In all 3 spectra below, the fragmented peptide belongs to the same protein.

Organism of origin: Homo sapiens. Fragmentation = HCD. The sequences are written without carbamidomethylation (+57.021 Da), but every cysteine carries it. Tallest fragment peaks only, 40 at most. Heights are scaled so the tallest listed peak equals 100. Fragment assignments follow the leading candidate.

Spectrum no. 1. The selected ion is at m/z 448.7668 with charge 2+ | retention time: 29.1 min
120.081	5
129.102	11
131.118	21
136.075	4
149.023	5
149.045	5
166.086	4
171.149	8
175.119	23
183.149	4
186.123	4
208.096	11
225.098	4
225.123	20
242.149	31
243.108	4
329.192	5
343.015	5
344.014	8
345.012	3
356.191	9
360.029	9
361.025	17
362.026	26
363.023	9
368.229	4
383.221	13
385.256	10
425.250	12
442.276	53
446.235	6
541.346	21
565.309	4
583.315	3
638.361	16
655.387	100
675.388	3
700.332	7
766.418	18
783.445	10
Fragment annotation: 175.12 y1 | 225.12 b2-17 | 242.15 b2 | 243.11 int. QN | 356.19 b3 | 368.23 y3-17 | 385.26 y3 | 425.25 y4-17 | 442.28 y4 | 541.35 y5 | 638.36 y6-17 | 655.39 y6 | 766.42 y7-17 | 783.45 y7
What it could be:
* IQNVGPIR | 99%

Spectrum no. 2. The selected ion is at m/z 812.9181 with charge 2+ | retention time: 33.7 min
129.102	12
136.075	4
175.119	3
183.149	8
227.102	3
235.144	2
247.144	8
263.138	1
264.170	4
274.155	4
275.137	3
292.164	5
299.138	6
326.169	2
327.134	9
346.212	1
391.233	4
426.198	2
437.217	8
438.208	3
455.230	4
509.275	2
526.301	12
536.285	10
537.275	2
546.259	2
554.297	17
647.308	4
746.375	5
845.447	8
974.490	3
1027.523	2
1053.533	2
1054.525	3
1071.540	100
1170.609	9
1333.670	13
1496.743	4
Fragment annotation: 136.08 Imm-Y | 175.12 y1 | 227.10 int. PE | 235.14 int. YV-28 | 263.14 int. YV | 264.17 a2 | 274.16 b2-18 | 275.14 b2-17 | 292.16 b2 | 299.14 int. YY-28 | 326.17 int. VPE | 327.13 int. YY | 426.20 int. YYV | 437.22 b3-18 | 438.21 b3-17 | 455.23 b3 | 526.30 a4 | 537.28 b4-17 | 546.26 y4 | 554.30 b4 | 647.31 y5 | 746.38 y6 | 845.45 y7 | 974.49 y8 | 1053.53 y9-18 | 1054.53 y9-17 | 1071.54 y9 | 1170.61 y10 | 1333.67 y11 | 1496.74 y12
What it could be:
* KYYVPEVVTQNER | 99%

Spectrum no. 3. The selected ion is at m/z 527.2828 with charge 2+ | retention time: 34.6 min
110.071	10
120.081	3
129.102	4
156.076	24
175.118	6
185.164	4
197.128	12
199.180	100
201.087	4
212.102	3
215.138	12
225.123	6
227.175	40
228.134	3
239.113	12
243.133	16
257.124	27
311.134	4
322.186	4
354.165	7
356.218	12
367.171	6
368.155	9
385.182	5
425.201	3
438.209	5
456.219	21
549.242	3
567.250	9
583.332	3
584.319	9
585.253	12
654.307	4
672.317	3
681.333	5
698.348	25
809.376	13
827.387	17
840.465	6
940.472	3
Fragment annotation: 110.07 Imm-H | 156.08 y1 | 199.18 a2 | 201.09 int. EA | 215.14 int. LE-28 | 225.12 int. LE-18 | 227.18 b2 | 239.11 y2-18 | 243.13 int. LE | 257.12 y2 | 356.22 b3 | 367.17 y3-18 | 368.16 y3-17 | 385.18 y3 | 438.21 y4-18 | 456.22 y4 | 567.25 y5-18 | 698.35 y6 | 809.38 y7-18 | 827.39 y7 | 940.47 y8
What it could be:
* LLELEAQTH | 99%

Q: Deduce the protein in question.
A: N-acetyllactosaminide beta-1,3-N-acetylglucosaminyltransferase 3 (B3GNT3, Q9Y2A9).

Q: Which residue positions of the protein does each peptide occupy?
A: LLELEAQTH (162-170), IQNVGPIR (239-246), KYYVPEVVTQNER (251-263).

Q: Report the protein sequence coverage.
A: 8% (30 of 372 residues).